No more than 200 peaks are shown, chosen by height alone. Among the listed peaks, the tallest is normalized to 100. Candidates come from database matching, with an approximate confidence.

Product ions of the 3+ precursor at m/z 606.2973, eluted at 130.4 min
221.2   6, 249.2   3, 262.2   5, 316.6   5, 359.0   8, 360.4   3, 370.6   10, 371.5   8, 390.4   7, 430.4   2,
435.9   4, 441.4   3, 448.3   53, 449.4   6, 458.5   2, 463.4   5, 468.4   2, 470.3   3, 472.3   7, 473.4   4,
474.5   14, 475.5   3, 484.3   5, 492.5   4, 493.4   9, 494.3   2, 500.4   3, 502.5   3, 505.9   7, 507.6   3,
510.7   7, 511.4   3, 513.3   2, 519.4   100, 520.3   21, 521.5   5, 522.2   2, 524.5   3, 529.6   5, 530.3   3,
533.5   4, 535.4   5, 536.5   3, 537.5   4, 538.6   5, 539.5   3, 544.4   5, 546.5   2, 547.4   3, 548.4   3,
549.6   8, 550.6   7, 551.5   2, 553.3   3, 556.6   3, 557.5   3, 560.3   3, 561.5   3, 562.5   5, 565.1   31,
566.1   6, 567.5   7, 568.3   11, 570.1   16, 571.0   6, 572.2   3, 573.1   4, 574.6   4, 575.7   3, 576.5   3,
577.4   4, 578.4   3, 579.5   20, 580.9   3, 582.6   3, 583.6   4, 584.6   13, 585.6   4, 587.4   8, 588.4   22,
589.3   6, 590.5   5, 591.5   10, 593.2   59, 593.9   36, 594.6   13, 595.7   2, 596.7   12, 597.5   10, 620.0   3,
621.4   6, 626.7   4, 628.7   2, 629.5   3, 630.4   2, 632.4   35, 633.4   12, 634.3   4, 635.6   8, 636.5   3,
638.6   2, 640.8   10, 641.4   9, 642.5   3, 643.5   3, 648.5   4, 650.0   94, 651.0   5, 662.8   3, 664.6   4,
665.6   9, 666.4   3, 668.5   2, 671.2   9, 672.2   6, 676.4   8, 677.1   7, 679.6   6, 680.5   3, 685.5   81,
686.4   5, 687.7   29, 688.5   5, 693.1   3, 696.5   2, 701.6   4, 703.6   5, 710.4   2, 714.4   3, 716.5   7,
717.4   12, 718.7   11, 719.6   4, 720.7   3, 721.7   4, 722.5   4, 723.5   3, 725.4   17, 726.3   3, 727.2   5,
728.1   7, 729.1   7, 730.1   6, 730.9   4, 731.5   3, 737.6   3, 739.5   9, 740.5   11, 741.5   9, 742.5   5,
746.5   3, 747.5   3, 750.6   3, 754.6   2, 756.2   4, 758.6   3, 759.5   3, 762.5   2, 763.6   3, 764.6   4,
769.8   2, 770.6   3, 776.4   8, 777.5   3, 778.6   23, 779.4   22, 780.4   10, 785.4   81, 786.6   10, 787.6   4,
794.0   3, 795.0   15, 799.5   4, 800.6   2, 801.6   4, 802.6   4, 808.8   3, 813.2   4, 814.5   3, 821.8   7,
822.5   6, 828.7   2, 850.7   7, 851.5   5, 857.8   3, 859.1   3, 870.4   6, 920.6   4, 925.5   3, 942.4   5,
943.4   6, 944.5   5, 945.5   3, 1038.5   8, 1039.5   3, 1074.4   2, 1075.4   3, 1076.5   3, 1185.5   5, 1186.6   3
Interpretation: DLQDHFGGPAFLAWSR (99%)
Modified residues: none | Chemical formula: C84H117N23O23 | Monoisotopic mass: 1815.8693 Da | Mass error: +0.4 ppm | Share of listed intensity explained: 36% | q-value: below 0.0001 | Order not shown by the fragments: Q3-D4, H5-G8, P9-A10, S15-R16
Peak assignments:
519.4 y4
650.0 b12²⁺
685.5 b13²⁺
593.2 b11²⁺
448.3 y3
632.4 y5
778.6 b14²⁺
520.3 y4+i
795.0 y14²⁺
474.5 y8²⁺
584.6 b11-H2O²⁺
633.4 y5+i
568.3 y15³⁺
640.8 b12-H2O²⁺
1038.5 b10
472.3 b4
449.4 y3+i
870.4 b8
262.2 y2
1185.5 b11
1039.5 b10+i
1186.6 b11+i

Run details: Sampled organism(s): Magallana gigas. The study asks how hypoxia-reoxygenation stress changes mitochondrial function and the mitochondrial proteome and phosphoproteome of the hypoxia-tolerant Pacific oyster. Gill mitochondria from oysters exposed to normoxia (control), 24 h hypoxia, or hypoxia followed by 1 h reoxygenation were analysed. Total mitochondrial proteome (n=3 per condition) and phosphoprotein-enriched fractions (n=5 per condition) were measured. Conditions of this sample: material: gill mitochondria; extract: phosphoprotein-enriched mitochondrial proteins. Digestion of the proteins employed trypsin. Fragmentation | CID. Fragments were measured at unit resolution, so match them within 0.5 m/z.